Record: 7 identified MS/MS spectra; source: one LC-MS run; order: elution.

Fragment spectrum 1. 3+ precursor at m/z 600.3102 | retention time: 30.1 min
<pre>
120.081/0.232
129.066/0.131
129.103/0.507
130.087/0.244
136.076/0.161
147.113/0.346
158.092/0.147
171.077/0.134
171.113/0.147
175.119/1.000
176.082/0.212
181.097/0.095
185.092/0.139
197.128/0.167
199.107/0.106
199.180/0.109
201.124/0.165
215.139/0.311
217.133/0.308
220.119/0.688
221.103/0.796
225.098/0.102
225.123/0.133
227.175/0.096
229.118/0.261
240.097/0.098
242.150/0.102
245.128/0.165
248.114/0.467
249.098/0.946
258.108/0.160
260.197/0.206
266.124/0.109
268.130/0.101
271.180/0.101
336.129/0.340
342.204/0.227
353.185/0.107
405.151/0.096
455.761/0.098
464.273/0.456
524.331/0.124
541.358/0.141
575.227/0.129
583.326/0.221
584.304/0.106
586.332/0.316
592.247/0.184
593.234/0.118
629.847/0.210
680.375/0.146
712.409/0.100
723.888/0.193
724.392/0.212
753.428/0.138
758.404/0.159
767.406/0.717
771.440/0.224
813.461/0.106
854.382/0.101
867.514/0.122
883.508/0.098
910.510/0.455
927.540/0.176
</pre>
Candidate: QHSSTSPFPTSTPLRR
How sure: 0.99
Lower-ranked matches: none
PTMs: none | Formula: C77H123N25O25 | Neutral mass: 1797.909 Da | Stretches of unproven order: Q1-H2, P7-F8, P9-T12, P13-R15
Peak annotations:
mz,ion
175.119,y1
249.098,b2-17
767.406,y14^2
248.114,b2-18
464.273,y8^2
910.510,y8-17
336.129,b3-17
586.332,y10^2
217.133,internal PF-28
120.081,imm. F
724.392,y13^2+i
629.847,y11^2
723.888,y13^2
927.540,y8
245.128,internal PF
758.404,y14-18^2
171.113,internal PT-28
158.092,y1-17
680.375,y12^2
541.358,y4
185.092,internal SP
524.331,y4-17
266.124,b2
813.461,y7-17
199.107,internal PT
225.098,internal HS
271.180,y4^2
854.382,b8-18
712.409,y6-17
455.761,y8-17^2
181.097,internal PT-18

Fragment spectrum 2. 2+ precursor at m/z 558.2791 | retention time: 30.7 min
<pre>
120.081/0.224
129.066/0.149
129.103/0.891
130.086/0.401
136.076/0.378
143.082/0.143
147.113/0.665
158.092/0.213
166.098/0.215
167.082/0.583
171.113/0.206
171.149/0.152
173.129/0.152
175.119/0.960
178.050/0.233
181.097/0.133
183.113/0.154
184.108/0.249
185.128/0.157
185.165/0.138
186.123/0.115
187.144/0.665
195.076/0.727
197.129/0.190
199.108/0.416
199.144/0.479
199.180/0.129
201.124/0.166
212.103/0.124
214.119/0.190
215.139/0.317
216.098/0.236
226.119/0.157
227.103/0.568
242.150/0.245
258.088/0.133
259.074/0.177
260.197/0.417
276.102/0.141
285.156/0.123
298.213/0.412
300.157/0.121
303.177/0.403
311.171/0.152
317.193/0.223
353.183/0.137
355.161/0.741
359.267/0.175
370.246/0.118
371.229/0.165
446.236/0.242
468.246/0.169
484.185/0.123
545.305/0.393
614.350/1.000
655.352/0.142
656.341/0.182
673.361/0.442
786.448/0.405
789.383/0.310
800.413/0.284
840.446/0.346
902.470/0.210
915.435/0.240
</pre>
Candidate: QM[Oxidation]PEPEQLK
How sure: 0.99
Lower-ranked matches: none
PTMs: oxidation on M2 | Formula: C47H78N12O17S | Neutral mass: 1114.544 Da | Stretches of unproven order: Q1-M2, P3-E4, P5-Q7
Peak annotations:
mz,ion
614.350,y5
129.103,y1-18
147.113,y1
260.197,y2
130.086,y1-17
840.446,y7
259.074,b2-17
371.229,y3-17
276.102,b2
258.088,b2-18
212.103,b2-64
484.185,b4-18
370.246,y3-18

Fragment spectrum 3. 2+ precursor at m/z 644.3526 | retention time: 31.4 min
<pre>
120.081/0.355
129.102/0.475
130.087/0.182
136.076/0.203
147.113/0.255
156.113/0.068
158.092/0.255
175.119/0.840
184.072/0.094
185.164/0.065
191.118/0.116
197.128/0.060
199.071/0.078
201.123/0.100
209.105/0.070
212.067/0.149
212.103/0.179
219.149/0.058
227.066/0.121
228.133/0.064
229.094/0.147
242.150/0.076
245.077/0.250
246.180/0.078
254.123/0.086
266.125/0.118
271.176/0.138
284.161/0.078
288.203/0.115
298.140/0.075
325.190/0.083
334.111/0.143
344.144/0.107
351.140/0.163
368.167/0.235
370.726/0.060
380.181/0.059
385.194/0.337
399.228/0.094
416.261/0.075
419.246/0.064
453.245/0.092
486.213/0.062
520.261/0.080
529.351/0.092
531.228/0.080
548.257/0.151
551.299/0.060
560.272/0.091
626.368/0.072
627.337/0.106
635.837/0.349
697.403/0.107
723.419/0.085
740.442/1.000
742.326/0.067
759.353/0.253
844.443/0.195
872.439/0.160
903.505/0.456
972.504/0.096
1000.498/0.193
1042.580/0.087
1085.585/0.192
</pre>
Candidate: NNRYPNLQLR
How sure: 0.99
Lower-ranked matches: none
PTMs: none | Formula: C55H90N20O16 | Neutral mass: 1286.691 Da | Stretches of unproven order: P5-N6
Peak annotations:
mz,ion
740.442,y6
175.119,y1
903.505,y7
635.837,p-17^2
385.194,b3
158.092,y1-17
759.353,b6
368.167,b3-17
136.076,imm. Y
844.443,a7
1000.498,b8
212.103,internal PN
872.439,b7
548.257,b4
212.067,b2-17
229.094,b2
271.176,y2-17
288.203,y2
972.504,a8
529.351,y4
453.245,internal PNLQ
1042.580,y8-17
723.419,y6-17
325.190,internal PNL
520.261,a4
531.228,b4-17
242.150,internal LQ
416.261,y3
626.368,y5-17
742.326,b6-17
228.133,internal NL
370.726,y6^2
380.181,b6^2

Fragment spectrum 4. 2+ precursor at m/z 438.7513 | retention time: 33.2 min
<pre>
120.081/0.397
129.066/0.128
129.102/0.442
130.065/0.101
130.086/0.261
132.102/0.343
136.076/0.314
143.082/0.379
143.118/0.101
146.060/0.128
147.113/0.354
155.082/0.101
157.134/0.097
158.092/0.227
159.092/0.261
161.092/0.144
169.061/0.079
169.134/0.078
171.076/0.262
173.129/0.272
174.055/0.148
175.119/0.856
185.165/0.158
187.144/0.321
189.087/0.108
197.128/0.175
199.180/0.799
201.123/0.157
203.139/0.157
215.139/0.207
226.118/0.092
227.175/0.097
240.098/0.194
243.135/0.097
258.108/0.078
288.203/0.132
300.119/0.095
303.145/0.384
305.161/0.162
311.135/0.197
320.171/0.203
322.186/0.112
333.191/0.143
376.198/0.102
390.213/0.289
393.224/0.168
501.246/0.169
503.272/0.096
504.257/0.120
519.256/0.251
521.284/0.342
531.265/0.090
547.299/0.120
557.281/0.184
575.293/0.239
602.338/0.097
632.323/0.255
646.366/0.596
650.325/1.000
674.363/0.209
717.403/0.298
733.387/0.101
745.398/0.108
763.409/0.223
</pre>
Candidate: LIEQAFR
How sure: 0.95
Lower-ranked matches: none
PTMs: none | Formula: C40H65N11O11 | Neutral mass: 875.488 Da | Stretches of unproven order: none
Peak annotations:
mz,ion
650.325,y5
175.119,y1
199.180,a2
120.081,imm. F
521.284,y4
158.092,y1-17
763.409,y6
393.224,y3
305.161,y2-17
504.257,y4-17
322.186,y2
745.398,y6-18
376.198,y3-17
227.175,b2
503.272,y4-18

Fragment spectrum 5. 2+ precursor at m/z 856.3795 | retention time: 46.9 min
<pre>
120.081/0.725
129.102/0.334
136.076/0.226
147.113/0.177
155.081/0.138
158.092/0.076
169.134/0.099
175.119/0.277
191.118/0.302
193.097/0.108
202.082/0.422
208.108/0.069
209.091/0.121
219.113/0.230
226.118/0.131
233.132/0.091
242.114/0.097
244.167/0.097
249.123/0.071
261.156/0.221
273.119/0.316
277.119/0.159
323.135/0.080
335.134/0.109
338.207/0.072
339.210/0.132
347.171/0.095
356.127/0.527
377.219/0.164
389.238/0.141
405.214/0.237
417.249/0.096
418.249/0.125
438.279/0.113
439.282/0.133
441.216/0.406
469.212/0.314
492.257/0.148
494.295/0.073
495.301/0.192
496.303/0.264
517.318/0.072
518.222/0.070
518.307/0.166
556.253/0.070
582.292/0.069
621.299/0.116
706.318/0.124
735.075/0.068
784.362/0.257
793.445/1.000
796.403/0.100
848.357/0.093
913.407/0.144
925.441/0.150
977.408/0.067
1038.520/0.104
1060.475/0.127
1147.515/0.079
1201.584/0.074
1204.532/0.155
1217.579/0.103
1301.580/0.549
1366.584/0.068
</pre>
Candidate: FAQPGSFEYEYAM[Oxidation]R
How sure: 0.90
Lower-ranked matches: none
PTMs: oxidation on M13 | Formula: C78H106N18O24S | Neutral mass: 1710.744 Da | Stretches of unproven order: F1-A2, P4-F7, Y9-E10, Y11-M13
Peak annotations:
mz,ion
120.081,imm. F
1301.580,y11-64
191.118,a2
175.119,y1
784.362,y6-64
219.113,b2
136.076,imm. Y
1204.532,y10-64
492.257,y4-64
913.407,y7-64
1060.475,y8-64
621.299,y5-64
347.171,b3
848.357,y6
158.092,y1-17
556.253,y4
977.408,y7

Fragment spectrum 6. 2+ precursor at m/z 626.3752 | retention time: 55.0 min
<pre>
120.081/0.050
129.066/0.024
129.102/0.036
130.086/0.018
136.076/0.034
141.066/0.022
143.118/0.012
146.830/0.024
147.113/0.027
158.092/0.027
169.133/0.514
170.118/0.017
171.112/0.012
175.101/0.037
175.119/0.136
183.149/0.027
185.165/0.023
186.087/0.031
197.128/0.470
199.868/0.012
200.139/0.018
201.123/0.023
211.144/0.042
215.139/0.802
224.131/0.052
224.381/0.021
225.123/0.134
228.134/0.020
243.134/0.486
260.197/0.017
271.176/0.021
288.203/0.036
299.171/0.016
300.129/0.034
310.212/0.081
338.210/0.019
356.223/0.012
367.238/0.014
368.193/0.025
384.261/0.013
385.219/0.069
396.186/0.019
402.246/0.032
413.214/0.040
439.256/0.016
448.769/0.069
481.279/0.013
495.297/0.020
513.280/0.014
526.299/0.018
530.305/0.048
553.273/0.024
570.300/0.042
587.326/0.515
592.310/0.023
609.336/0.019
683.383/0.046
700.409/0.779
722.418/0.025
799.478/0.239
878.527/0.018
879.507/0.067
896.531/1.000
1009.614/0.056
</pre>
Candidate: ELLPVIGQNLR
How sure: 0.99
Lower-ranked matches: none
PTMs: none | Formula: C56H98N16O16 | Neutral mass: 1250.736 Da | Stretches of unproven order: E1-L2
Peak annotations:
mz,ion
896.531,y8
215.139,a2
700.409,y6
587.326,y5
169.133,internal PV-28
243.134,b2
197.128,internal PV
799.478,y7
175.119,y1
225.123,b2-18
310.212,internal LPV
448.769,y8^2
385.219,y3-17
879.507,y8-17
1009.614,y9
530.305,y4
683.383,y6-17
211.144,internal LP
570.300,y5-17
413.214,internal IGQN
288.203,y2
300.129,internal GQN
402.246,y3
186.087,internal GQ
183.149,internal LP-28
158.092,y1-17
271.176,y2-17
228.134,internal NL
338.210,b3-18
609.336,internal PVIGQN
200.139,internal NL-28
299.171,internal IGQ
513.280,y4-17
143.118,internal IG-28
171.112,internal IG

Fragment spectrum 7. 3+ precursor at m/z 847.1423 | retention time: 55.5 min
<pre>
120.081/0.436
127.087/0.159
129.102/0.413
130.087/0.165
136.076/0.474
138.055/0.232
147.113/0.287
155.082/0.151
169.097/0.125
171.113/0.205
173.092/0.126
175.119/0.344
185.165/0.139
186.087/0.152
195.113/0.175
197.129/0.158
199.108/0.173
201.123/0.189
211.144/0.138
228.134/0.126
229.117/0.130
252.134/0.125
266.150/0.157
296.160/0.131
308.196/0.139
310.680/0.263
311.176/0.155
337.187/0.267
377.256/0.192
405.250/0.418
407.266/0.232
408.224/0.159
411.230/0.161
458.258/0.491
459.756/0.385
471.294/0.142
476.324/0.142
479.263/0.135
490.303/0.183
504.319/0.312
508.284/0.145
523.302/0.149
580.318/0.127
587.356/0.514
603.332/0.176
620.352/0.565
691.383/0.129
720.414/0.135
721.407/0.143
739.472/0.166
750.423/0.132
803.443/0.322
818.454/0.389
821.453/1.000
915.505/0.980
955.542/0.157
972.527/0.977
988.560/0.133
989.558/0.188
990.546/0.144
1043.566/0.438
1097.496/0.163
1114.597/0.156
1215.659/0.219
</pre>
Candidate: TPPAAAALGAPPPLVTAAGPPTPPGPPR
How sure: 0.99
Lower-ranked matches: none
PTMs: none | Formula: C117H187N31O32 | Neutral mass: 2538.405 Da | Stretches of unproven order: T1-P2, A4-G9, P11-V15, P24-P27
Peak annotations:
mz,ion
821.453,b10
915.505,y9
972.527,y10
620.352,y6
458.258,y9^2
1043.566,y11
405.250,internal PPPL
818.454,y8
175.119,y1
803.443,b10-18
504.319,internal PPPLV
337.187,internal PPAA
310.680,y6^2
407.266,internal PPLV
1215.659,y13
171.113,a2
201.123,internal VT
603.332,y6-17
195.113,internal PP
199.108,b2
127.087,internal GP-28
408.224,internal PPAAA
266.150,internal PPA
1114.597,y12
155.082,internal GP
523.302,y5
721.407,y7
308.196,internal PPL
211.144,internal PL
479.263,internal PPAAAA
750.423,b9
296.160,b3
173.092,internal TA
169.097,internal PA
252.134,internal GPP

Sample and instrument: Taxonomy: Homo sapiens. Sample details: strain: HEK293T; material: cells; genotype: overexpression of SFB-tagged ASF1B; treatment: bait: SFB-ASF1B; extract: tandem affinity purification. The digestion used trypsin. Measured on Q Exactive HF (HCD).